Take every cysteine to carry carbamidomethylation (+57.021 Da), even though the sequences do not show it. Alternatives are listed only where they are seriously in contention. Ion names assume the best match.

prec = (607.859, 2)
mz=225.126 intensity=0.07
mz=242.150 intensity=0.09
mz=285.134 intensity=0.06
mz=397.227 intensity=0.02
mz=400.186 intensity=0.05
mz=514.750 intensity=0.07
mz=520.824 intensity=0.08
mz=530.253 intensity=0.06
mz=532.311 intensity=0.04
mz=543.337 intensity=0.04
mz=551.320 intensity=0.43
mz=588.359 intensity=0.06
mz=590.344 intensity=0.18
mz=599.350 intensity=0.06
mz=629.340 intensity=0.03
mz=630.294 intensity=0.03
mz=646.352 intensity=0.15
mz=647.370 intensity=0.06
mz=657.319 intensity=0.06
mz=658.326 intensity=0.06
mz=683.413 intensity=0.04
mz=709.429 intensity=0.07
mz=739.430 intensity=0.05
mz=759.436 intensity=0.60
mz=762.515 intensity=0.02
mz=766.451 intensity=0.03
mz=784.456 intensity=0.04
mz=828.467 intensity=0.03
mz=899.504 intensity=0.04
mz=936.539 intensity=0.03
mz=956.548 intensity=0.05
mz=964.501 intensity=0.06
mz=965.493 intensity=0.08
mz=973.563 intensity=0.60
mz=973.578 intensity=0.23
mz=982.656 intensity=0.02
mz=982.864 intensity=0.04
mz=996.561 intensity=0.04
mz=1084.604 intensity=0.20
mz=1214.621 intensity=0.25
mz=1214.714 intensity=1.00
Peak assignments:
532.31 y5
646.35 y6 +N
759.44 y7 +L
973.56 y8 +K(hib)
551.32 y9^2 +Q
242.15 b2 +LQ
683.41 b5 +K(hib)LN
784.46 b6 +T
956.55 y8-NH3
1084.60 y9-NH3
225.13 b2-NH3
766.45 b6-H2O
599.35 precursor-NH3^2
1214.71 precursor
Leading candidate: LQK(hib)LNTNVAK
Confidence: very likely
Modifications: hydroxyisobutyrylation on K3; Theoretical neutral mass: 1213.7030 Da; Explained intensity: 65%; Bonds covered: 6 of 9; Neutral mass: 1213.703 Da

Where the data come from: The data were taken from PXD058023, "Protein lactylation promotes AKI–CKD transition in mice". The sample was taken from Mus musculus. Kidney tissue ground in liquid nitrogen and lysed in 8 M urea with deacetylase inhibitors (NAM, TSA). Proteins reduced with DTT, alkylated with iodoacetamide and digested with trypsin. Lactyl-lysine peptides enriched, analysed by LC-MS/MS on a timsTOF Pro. The proteins were cleaved with trypsin. Analysis was carried out on timsTOF Pro. Charge deconvolution was applied to those fragments whose charge was readable.